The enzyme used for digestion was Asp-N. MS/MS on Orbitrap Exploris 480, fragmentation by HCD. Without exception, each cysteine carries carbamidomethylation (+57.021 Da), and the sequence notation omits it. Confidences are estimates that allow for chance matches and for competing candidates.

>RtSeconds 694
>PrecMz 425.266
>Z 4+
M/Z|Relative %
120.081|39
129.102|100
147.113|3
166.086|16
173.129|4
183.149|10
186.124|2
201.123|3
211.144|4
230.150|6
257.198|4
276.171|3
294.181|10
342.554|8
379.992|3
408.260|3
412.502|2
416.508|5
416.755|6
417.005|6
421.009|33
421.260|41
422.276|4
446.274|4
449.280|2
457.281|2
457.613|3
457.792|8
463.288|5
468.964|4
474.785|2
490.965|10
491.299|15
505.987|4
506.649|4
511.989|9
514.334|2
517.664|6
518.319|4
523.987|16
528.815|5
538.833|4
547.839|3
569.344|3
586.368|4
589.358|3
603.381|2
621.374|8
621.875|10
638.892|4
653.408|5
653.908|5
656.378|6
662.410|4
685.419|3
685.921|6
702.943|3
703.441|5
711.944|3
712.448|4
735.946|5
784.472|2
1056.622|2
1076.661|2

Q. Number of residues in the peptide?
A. Residues: 15.

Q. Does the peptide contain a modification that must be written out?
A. No, none.

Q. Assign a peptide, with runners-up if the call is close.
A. KVTKGKGSKKSFKKF
Assignment confidence: confident
Other possibilities: none close

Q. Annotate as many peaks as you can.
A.
  166.09 y(1)
  294.18 y(2)
  422.28 y(3)
  569.34 y(4)
  656.38 y(5)
  784.47 y(6)
  1056.62 y(9)
  528.82 y(9)^2+
  621.37 y(11)^2+
  685.42 y(12)^2+
  457.28 y(12)^3+
  735.95 y(13)^2+
  490.97 y(13)^3+
  523.99 y(14)^3+
  514.33 b(5)
  457.79 b(9)^2+
  638.89 b(12)^2+
  702.94 b(13)^2+
  468.96 b(13)^3+
  276.17 y(2)-H2O
  491.30 y(8)-H2O^2+
  211.14 b(2)-NH3
  449.28 b(9)-NH3^2+
  421.01 p-NH3^4+
  173.13 internal VT-CO
  186.12 internal KG
  201.12 internal VT
  230.15 internal TK
  257.20 internal KK
  120.08 imm. F
  421.26 p-NH3^4+ 13C
  457.61 y(12)^3+ 13C
  621.88 y(11)^2+ 13C